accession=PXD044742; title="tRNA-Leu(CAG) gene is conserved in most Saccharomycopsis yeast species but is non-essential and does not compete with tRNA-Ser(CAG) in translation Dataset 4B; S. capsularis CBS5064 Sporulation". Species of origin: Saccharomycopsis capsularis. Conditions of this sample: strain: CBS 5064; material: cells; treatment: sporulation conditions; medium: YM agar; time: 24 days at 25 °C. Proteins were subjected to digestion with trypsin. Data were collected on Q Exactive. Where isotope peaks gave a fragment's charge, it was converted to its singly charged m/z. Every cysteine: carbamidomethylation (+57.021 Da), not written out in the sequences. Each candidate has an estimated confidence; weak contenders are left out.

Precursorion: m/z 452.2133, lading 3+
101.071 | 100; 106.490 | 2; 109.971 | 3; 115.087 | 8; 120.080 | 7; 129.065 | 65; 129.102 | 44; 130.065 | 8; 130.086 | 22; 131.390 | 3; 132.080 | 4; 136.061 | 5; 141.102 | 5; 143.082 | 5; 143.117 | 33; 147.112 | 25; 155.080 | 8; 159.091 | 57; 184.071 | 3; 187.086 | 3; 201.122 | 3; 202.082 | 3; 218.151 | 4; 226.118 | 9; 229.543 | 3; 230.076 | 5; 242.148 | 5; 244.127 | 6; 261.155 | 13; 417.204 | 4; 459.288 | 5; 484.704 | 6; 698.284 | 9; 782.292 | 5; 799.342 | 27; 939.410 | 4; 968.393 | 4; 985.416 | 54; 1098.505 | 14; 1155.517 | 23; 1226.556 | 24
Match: no confident match